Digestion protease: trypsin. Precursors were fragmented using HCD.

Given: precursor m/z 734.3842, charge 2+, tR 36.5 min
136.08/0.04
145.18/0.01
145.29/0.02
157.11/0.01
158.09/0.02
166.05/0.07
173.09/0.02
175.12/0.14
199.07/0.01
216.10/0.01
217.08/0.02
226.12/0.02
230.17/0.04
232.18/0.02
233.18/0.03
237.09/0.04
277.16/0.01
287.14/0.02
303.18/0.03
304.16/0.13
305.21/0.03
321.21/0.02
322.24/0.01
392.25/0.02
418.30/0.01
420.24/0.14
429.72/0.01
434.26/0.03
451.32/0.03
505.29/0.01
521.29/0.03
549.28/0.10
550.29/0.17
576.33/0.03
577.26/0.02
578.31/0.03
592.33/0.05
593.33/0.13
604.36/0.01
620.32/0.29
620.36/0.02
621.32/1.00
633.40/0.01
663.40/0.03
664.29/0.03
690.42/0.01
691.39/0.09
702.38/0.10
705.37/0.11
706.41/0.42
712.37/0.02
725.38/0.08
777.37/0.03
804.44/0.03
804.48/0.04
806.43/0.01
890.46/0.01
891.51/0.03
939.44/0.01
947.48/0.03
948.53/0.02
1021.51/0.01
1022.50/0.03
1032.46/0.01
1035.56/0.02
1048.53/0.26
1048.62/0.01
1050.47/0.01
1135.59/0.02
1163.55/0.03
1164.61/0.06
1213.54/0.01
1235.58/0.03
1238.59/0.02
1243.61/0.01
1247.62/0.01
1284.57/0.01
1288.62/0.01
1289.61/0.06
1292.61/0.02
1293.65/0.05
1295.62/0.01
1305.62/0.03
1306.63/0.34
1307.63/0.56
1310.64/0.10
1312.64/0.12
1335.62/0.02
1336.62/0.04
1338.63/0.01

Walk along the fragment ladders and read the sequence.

Precursor (2+) at m/z 734.3842: neutral mass 1466.754 Da.

y ladder, read from the C-terminal end, beginning with water plus a proton (19.018):
y1 175.12: +156.10 = R
y2 304.16: +129.04 = E
y ion 577.26: +273.10 = possibly C(+57.02) + L/I, or S + W
y ion 664.29: +87.03 = S
y ion 777.37: +113.08 = L/I
y ion 890.46: +113.09 = L/I
y ion 947.48: +57.02 = G
y ion 1048.53: +101.05 = T
Taking the last y ion from MH+ leaves 419.23 = D with the terminal +304.21

Beginning at a proton (1.007), read the b ions from the N-terminus:
b1 420.24: +419.23 = D with the terminal +304.21
b2 521.29: +101.05 = T
b3 578.31: +57.02 = G
b4 691.39: +113.08 = L/I
b5 804.48: +113.09 = L/I
b6 891.51: +87.03 = S
b7 948.53: +57.02 = G
b8 1035.56: +87.03 = S
b9 1164.61: +129.05 = E
b10 1293.65: +129.04 = E
From the end of the b ladder to the whole peptide (MH+, less water): 156.10 = R

The peptide in the match is [+304.2071]-DTGLLSGSEER, at 1466.754 Da by calculation. The steps do not tell L from I, so the letters chosen there are not shown by the ladders.

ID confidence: 99%
Labelled peaks:
- y1-H2O, 157.11
- y1-NH3, 158.09
- y1, 175.12
- y2-NH3, 287.14
- y2, 304.16
- cleaved tag, 305.21
- a1, 392.25
- b1, 420.24
- b2, 521.29
- y5, 577.26
- b3, 578.31
- a4, 663.40
- y6, 664.29
- b4, 691.39
- parent-H2O++, 725.38
- y7, 777.37
- b5, 804.48
- y8, 890.46
- b6, 891.51
- y9, 947.48
- b7, 948.53
- b8, 1035.56
- y10, 1048.53
- b9, 1164.61
- b10, 1293.65